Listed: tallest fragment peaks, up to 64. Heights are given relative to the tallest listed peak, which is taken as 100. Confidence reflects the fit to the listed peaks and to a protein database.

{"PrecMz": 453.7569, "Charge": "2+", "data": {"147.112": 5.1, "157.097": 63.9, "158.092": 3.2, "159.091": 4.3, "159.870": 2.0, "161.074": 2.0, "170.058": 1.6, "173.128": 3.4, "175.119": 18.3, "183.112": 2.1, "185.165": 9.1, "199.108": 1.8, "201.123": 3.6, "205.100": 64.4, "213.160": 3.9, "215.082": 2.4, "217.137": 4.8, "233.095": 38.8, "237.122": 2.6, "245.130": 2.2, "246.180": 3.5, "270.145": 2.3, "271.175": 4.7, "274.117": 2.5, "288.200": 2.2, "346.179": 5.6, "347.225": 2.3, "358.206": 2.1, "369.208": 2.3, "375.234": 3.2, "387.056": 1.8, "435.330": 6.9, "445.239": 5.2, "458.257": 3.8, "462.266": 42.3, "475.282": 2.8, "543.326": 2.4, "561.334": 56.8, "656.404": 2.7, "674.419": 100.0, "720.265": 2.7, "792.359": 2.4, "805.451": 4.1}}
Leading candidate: MTLSVLSR - 0.80 or MTLVSLSR - 0.15
The peaks leave doubt about the order of one residue pair.
Ion assignments under the best match:
674.419,y6
205.100,a2
561.334,y5
233.095,b2
175.119,y1
185.165,int VL-CO
346.179,b3
445.239,parent-NH3++
213.160,int VL
201.123,int LS
173.128,int LS-CO
158.092,y1-NH3
375.234,y3
656.404,y6-H2O
543.326,y5-H2O
215.082,b2-H2O
358.206,y3-NH3
183.112,int LS-H2O

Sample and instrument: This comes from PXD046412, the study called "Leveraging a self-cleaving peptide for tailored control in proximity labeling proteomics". Source species: Homo sapiens. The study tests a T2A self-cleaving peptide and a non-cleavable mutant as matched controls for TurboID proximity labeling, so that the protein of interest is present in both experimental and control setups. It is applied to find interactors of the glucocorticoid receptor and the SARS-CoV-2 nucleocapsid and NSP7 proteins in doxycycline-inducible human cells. Enzyme used for proteolysis: trypsin. These spectra were measured on Q Exactive HF. The peak lists were processed by MaxQuant, which moves fragments of known charge to their 1+ m/z.